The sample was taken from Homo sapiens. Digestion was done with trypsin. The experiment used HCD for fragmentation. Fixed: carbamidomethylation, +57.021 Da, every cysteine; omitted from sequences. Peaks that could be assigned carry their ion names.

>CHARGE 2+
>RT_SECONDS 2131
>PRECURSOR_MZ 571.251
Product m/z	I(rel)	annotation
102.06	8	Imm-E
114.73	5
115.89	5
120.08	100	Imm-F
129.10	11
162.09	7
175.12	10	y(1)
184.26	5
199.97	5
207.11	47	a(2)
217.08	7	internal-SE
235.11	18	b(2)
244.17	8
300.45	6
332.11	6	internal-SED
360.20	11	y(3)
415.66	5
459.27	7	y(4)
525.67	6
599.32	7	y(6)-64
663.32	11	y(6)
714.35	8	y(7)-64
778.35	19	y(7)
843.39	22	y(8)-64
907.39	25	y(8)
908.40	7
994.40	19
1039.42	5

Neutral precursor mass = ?
Neutral mass: 1140.487 Da; formula: (m/z − 1.00728) × 2.

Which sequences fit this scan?
#1 FSEDGM[Oxidation]VNAR (confidence 99%)

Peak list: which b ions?
b2.

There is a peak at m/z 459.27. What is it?
At m/z 459.27 the ion is y(4), which denotes the last 4 residues (VNAR), charge 1+.

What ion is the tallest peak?
Ion: Imm-F. m/z: 120.08. Corresponds to the immonium ion of phenylalanine.

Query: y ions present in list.
y1, y3, y4, y6, y7 and y8.